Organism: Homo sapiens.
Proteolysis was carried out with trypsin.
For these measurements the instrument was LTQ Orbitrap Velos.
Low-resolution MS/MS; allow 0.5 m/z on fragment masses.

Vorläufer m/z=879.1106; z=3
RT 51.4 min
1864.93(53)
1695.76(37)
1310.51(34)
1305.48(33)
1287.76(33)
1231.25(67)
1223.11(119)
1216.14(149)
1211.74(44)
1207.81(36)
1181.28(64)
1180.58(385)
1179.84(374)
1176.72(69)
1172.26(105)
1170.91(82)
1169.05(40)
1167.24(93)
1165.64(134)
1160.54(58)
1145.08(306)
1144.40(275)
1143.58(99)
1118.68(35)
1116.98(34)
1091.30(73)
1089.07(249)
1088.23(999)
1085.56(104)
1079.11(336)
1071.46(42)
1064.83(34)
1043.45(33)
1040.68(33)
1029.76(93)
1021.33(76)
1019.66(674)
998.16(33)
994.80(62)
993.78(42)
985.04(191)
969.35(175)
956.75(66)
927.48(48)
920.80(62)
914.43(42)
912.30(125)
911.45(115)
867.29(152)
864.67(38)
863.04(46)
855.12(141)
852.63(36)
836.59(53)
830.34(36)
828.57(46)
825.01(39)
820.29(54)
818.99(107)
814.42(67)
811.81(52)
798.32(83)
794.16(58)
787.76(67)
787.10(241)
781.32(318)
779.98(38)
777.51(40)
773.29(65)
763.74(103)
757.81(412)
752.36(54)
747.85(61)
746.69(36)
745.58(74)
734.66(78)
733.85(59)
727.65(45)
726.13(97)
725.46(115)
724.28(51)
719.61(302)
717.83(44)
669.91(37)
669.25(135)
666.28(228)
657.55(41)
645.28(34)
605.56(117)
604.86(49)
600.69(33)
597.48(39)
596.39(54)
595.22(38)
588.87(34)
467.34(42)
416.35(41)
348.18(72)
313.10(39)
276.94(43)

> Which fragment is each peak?
- y4, 595.22
- y5, 724.28
- y9++, 604.86
- y10++, 669.25
- y11++, 733.85
- y12++, 798.32
- y13++, 855.12
- y14++, 911.45
- y15++, 969.35
- y16++, 1019.66
- y17++, 1088.23
- y17+++, 726.13
- y18++, 1144.40
- y18+++, 763.74
- y19++, 1179.84
- y19+++, 787.10
- b3, 348.18
- b7, 814.42
- b8, 927.48
- b9, 1040.68
- b16++, 956.75
- b18++, 1085.56
- b19++, 1167.24
- b20++, 1231.25
- y17-H2O++, 1079.11
- y19-H2O+++, 781.32
- b14-H2O++ or y20-H2O+++, 818.99

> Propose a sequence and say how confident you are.
YLALHTDLLEEEARQEEEYKR
Certainty: high

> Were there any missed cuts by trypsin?
No cut occurred after R14 and K20, so the count is 2.